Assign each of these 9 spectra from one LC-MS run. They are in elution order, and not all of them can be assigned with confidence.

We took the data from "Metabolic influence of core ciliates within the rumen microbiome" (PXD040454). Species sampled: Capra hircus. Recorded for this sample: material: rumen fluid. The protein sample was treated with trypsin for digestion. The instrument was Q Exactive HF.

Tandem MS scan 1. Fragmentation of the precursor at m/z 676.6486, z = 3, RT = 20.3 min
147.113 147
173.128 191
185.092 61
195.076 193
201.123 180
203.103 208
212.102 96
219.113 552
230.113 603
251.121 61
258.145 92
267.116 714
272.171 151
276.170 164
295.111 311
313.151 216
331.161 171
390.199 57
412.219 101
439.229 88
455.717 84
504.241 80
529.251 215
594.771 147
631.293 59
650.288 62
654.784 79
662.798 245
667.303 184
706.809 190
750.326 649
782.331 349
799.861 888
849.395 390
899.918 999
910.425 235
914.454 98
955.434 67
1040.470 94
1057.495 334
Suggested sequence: TQTVVSSPC[+57.0215]Q[+0.9840]TSC[+57.0215]YRPR
Confidence: 50%
Alternatives: nothing close
Assignments: 899.918 -> y15 2+, 799.861 -> y13 2+, 750.326 -> y12 2+, 230.113 -> b2, 849.395 -> y14 2+, 313.151 -> b3-H2O, 173.128 -> internal-TV-CO, 706.809 -> y11 2+, 201.123 -> internal-TV, 331.161 -> b3, 272.171 -> y2, 412.219 -> b4-H2O, 212.102 -> b2-H2O, 654.784 -> y10-NH3 2+, 955.434 -> y16-NH3 2+, 185.092 -> internal-SP

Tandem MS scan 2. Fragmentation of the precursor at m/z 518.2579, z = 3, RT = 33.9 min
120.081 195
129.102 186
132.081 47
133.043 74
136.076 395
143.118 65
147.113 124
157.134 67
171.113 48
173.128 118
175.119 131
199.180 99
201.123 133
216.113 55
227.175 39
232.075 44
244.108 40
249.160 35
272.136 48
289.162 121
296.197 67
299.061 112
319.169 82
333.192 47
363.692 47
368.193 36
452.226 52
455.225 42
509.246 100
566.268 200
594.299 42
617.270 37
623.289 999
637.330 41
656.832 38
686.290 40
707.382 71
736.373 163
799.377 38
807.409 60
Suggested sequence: ISIAGGSC[+57.0215]AIGGGYGGR
Confidence: 75%
Alternatives: nothing close
Assignments: 623.289 -> y7, 136.076 -> imm(Y), 566.268 -> y6, 736.373 -> y8, 201.123 -> b2, 175.119 -> y1, 289.162 -> y3, 173.128 -> a2, 509.246 -> y5, 133.043 -> imm(C(cam)), 296.197 -> b3-H2O, 143.118 -> internal-IG-CO, 807.409 -> y9, 452.226 -> y4, 171.113 -> internal-IG, 272.136 -> y3-NH3, 232.075 -> internal-C[+57.0215]A, 799.377 -> b9-H2O

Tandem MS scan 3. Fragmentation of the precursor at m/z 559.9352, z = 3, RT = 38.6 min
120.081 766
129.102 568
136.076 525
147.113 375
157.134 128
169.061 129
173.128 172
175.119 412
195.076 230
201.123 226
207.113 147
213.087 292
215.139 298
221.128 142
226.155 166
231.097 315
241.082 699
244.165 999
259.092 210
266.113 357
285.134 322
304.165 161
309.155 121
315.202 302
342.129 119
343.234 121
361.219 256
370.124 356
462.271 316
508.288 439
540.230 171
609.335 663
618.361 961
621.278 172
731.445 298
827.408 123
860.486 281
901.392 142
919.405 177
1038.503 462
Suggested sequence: EGPAFHPNSMTFSVR picked at isotope +1
Confidence: 90%
Alternatives: nothing close
Modifications: none | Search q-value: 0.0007 | Protein: Desmoglein 4 (DSG4, A0A452G0D9)
Assignments: 120.081 -> imm(F), 609.335 -> y5, 1038.503 -> y9, 508.288 -> y4, 175.119 -> y1, 266.113 -> b3-H2O, 361.219 -> y3, 919.405 -> b9-H2O, 621.278 -> b6-H2O, 169.061 -> b2-H2O, 827.408 -> y7

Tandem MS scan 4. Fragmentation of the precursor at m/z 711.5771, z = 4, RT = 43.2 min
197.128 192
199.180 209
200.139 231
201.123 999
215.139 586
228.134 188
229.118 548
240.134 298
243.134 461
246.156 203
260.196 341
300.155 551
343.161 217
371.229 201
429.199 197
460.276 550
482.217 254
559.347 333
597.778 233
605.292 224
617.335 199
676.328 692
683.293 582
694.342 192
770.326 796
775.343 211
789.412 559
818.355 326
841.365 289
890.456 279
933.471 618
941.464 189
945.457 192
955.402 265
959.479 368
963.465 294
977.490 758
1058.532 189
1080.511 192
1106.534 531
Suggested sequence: GLLDSEDSKLPSNPC[+57.0215]ATTNASSNFC[+57.0215]R picked at isotope +2
Confidence: 85%
Alternatives: nothing close
Modifications: carbamidomethylation on C15 and carbamidomethylation on C25 | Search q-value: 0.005 | Protein: IF rod domain-containing protein (LOC102176457, A0A452F292)
Assignments: 770.326 -> y6, 683.293 -> y5, 841.365 -> y7, 955.402 -> y8, 482.217 -> y3, 945.457 -> b9, 1058.532 -> b10

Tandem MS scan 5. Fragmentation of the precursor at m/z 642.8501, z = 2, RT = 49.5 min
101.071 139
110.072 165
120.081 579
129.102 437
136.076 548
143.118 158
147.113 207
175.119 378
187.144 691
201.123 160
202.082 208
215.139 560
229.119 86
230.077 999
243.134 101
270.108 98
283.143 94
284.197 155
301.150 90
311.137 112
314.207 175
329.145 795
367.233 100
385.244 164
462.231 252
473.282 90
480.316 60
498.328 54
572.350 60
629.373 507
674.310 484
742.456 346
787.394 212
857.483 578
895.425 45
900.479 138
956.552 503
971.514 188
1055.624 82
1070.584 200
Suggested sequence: NDVVDIGVNLAR
Confidence: 99%
Alternatives: nothing close
Modifications: none | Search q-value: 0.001 | Cleavage: one end was not made by the enzyme
Assignments: 230.077 -> b2, 329.145 -> b3, 857.483 -> y8, 629.373 -> y6, 956.552 -> y9, 175.119 -> y1, 742.456 -> y7, 202.082 -> a2, 201.123 -> internal-DI-CO, 311.137 -> b3-H2O, 473.282 -> y4, 301.150 -> a3, 229.119 -> internal-DI, 1055.624 -> y10, 572.350 -> y5

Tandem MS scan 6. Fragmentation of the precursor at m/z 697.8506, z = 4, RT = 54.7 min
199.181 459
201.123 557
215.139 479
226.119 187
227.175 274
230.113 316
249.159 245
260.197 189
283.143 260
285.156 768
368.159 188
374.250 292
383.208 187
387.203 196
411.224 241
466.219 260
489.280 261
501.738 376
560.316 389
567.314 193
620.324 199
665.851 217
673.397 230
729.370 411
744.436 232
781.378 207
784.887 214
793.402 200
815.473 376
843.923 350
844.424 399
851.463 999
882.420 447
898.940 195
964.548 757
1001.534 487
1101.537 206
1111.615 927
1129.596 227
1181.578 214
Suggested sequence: C[+57.0215]QNSKLEAAVTQAEQQGEAALADAKR picked at isotope +1
Confidence: 99%
Alternatives: nothing close
Modifications: carbamidomethylation on C1 | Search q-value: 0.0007
Assignments: 1001.534 -> y10, 729.370 -> y14 2+, 844.424 -> y16 2+ isotope, 560.316 -> y5, 815.473 -> y8, 501.738 -> b9 2+, 843.923 -> y16 2+, 374.250 -> y3, 489.280 -> y4, 466.219 -> b8 2+, 744.436 -> y7, 673.397 -> y6, 1129.596 -> y11, 784.887 -> y15-NH3 2+, 1101.537 -> b10, 793.402 -> y15 2+, 620.324 -> y12-H2O 2+

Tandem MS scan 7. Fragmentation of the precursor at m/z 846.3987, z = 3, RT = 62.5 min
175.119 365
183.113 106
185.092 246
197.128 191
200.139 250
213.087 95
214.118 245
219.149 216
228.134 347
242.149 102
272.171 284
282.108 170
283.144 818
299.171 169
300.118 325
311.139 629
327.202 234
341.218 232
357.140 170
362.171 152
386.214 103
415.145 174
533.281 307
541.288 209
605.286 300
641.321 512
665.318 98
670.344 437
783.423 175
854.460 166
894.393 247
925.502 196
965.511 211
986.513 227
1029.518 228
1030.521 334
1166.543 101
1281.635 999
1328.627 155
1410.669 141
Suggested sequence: FYVN[+0.9840]LLC[+57.0215]SEEPGSDAALHFNPR
Confidence: 80%
Alternatives: FYVNLLC[+57.0215]SEEPGSDAALHFNPR picked at isotope +1 (prob. 5%)
Assignments for the first candidate: 1281.635 -> y12, 283.144 -> a2, 311.139 -> b2, 641.321 -> y12 2+, 670.344 -> y5, 175.119 -> y1, 533.281 -> y4, 272.171 -> y2, 894.393 -> b7-NH3, 925.502 -> y8, 783.423 -> y6, 357.140 -> internal-PGSD, 854.460 -> y7, 1410.669 -> y13, 386.214 -> y3

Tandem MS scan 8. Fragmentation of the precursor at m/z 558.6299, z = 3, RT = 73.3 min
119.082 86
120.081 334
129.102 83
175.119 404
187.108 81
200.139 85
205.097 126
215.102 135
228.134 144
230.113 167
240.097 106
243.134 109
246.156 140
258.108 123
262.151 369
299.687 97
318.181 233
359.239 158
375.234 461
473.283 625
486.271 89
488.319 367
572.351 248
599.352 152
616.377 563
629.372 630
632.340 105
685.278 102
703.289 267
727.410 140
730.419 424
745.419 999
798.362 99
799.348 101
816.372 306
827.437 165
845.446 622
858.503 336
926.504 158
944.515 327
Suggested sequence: TQETENLLEQLISR
Confidence: 99%
Alternatives: nothing close
Modifications: none | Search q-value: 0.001 | Cleavage: one end was not made by the enzyme
Assignments: 745.419 -> y6, 616.377 -> y5, 375.234 -> y3, 175.119 -> y1, 262.151 -> y2, 488.319 -> y4, 858.503 -> y7, 816.372 -> b7, 703.289 -> b6, 230.113 -> b2, 599.352 -> y5-NH3, 228.134 -> internal-NL, 727.410 -> y6-H2O, 258.108 -> internal-QE, 243.134 -> internal-LE, 240.097 -> internal-QE-H2O, 685.278 -> b6-H2O, 799.348 -> b7-NH3, 798.362 -> b7-H2O, 299.687 -> y5-H2O 2+, 200.139 -> internal-NL-CO

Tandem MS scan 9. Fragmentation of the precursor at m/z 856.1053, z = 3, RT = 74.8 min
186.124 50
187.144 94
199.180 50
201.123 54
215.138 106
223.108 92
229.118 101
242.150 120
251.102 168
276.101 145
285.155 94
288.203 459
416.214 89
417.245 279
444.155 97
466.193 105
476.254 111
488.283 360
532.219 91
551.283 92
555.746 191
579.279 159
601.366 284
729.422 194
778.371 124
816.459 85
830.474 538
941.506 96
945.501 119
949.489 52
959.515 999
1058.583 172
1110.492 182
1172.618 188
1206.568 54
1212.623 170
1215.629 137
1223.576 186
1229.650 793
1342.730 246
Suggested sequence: YSSQLAQM[+15.9949]QGLIGNVETQLAEIR picked at isotope +1
Confidence: 99%
Alternatives: nothing close
Modifications: oxidation on M8 | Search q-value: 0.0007 | Protein: Keratin 36 (KRT36, A0A452FUX2)
Assignments: 959.515 -> y8, 1229.650 -> y11, 830.474 -> y7, 288.203 -> y2, 488.283 -> y4, 601.366 -> y5, 417.245 -> y3, 1342.730 -> y12, 729.422 -> y6, 1172.618 -> y10, 1223.576 -> b11, 1110.492 -> b10, 1058.583 -> y9, 1212.623 -> y11-NH3, 251.102 -> b2, 579.279 -> b5, 276.101 -> internal-QM[+15.9949], 778.371 -> b7, 242.150 -> internal-QL, 466.193 -> b4, 229.118 -> internal-VE, 941.506 -> y8-H2O, 285.155 -> internal-IGN, 551.283 -> a5, 223.108 -> a2, 416.214 -> internal-SSQL, 201.123 -> internal-VE-CO, 949.489 -> y17-H2O 2+